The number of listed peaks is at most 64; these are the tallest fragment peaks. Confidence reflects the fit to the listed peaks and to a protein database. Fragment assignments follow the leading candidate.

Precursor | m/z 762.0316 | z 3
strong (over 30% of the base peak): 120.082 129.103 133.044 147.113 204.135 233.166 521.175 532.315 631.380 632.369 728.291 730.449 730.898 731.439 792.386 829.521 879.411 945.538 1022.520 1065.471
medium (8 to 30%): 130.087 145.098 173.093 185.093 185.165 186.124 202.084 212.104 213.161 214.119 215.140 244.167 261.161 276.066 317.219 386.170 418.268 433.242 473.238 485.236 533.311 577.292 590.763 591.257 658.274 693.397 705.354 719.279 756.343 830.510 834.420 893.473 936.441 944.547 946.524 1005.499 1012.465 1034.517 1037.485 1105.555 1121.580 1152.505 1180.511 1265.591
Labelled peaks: 147.113 is y1 +K | 204.135 is y2 +G | 317.219 is y3 +L | 418.268 is y4 +T | 532.315 is y5 +N | 631.380 is y6 +V | 730.449 is y7 +V | 829.521 is y8 +V | 944.547 is y9 +D | 1012.465 is y18^2+ | 261.161 is b2 +FL | 577.292 is b4 +C[+57.0215]R | 705.354 is b5 +Q | 792.386 is b6 +S | 879.411 is b7 +S | 936.441 is b8 +G | 1180.511 is b10 +EN[+0.9840] | 590.763 is b10^2+ | 728.291 is b12^2+ +C[+57.0215]D | 129.103 is y1-H2O | 130.087 is y1-NH3 | 186.124 is y2-H2O | 719.279 is b12-H2O^2+ | 233.166 is a2 | 214.119 is internal-VN | 215.140 is internal-TL | 276.066 is internal-N[+0.9840]C[+57.0215] | 120.082 is imm(F) | 133.044 is imm(C(cam))
Best match: FLC[+57.0215]RQSSGEN[+0.9840]C[+57.0215]DVVVNTLGK
Reliability: secure, 99%
Mods: carbamidomethylation on C3, deamidation on N10 and carbamidomethylation on C11
Calculated mass: 2283.0624 Da
Precursor error: +4.6 ppm
Share of listed intensity explained: 53%
Protein: Polymeric immunoglobulin receptor (PIGR, P01833)
Position in protein: 269-288
Taxon: Homo sapiens
Observed mass: 2283.073 Da
Order not fixed by the main ion series: F1-L2, C3-R4, E9-N10

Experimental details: The sample is from Homo sapiens. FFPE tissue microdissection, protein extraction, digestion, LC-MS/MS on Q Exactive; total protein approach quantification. The sample: material: colorectal tissue, microdissected cells (FFPE); clinical group: adenoma. Digest: trypsin. Ions fragmented via HCD.